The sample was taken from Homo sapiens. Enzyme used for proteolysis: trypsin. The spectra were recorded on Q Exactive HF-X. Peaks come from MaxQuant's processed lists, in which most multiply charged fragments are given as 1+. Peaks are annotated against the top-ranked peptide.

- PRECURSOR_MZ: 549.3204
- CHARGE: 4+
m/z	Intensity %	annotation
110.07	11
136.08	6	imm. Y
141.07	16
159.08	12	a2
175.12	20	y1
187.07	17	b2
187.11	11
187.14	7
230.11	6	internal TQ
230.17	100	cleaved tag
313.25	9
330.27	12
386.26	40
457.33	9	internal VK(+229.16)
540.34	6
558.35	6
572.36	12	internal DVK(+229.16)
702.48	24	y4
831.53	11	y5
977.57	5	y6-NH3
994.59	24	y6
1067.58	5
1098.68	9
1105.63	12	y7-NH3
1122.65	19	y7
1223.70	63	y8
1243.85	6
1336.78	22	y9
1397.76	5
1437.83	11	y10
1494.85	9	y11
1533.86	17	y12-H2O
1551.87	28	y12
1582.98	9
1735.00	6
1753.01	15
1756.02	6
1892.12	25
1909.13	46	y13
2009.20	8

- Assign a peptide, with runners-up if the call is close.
  - ADVK(+229.16)GGTLTQYEGK(+229.16)LR: 0.99

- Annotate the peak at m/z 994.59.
  The ion y6 accounts for m/z 994.59: the last 6 residues (YEGKLR), charge 1+.

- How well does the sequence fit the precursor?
  The calculated value is m/z 549.3204, and the resulting error is +0.1 ppm.

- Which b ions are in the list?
  b2.

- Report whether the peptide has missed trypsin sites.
  2, after K4 and K14.